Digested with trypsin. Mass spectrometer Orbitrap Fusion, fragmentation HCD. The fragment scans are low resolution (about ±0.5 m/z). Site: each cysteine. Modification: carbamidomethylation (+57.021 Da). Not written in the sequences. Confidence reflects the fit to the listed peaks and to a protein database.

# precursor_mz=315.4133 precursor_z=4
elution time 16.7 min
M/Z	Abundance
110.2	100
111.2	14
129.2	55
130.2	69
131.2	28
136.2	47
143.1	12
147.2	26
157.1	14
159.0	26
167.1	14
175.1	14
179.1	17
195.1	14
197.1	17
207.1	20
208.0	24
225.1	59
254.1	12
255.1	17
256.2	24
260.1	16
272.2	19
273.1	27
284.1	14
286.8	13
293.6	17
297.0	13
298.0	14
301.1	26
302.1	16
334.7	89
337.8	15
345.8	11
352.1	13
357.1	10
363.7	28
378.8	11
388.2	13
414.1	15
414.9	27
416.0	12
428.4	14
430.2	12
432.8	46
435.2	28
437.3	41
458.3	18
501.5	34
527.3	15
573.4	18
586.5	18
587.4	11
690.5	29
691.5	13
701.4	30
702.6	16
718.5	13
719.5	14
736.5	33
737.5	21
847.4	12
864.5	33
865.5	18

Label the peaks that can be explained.
* 147.2 = y1 +K
* 430.2 = y3 +PW
* 586.5 = y4 +R
* 701.4 = y5 +D
* 864.5 = y6 +Y
* 432.8 = y6++
* 501.5 = y7++ +H
* 334.7 = y7+++
* 129.2 = y1-H2O
* 143.1 = a2
* 110.2 = imm(H)
* 136.2 = imm(Y)
* 159.0 = imm(W)
* 702.6 = y5 isotope
* 865.5 = y6 isotope

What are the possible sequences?
  VASHYDRPWK: 99%

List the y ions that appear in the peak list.
y1, y3, y4, y5, y6 and y7.